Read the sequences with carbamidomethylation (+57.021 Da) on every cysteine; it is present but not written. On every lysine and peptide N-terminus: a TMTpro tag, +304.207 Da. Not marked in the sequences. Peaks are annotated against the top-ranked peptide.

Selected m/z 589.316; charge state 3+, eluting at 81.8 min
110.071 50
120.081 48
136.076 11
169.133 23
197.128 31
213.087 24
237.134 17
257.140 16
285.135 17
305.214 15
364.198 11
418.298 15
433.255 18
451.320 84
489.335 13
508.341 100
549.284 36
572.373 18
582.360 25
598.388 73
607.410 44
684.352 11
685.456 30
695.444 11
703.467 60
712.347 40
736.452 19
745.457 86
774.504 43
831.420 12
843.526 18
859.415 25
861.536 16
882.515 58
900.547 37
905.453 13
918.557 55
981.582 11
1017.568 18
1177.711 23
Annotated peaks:
120.081  imm F
136.076  imm Y
305.214  cleaved tag
451.320  y1
549.284  b2
582.360  y2
684.352  a3
695.444  y3
712.347  b3
831.420  a4
859.415  b4
Call: EDYFPDLMK, 99%
Formula: C69[13C]14H126N12[15N]4O23S
Calculated monoisotopic mass: 1764.9254 Da
Organism: Rattus norvegicus
Measured neutral mass: 1764.926 Da
Residues the ladder does not order: E1-D2, P5-D6

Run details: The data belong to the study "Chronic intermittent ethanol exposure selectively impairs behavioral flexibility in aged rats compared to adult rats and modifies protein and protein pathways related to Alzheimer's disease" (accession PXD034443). Sample species: Rattus norvegicus. Sample conditions: material: hippocampus; time: aged (70 weeks old at start); tmt mix: ethanol gavage and water gavage rats; fraction: 23. The protein sample was treated with trypsin for digestion. Tandem mass spectra were obtained on Q Exactive HF.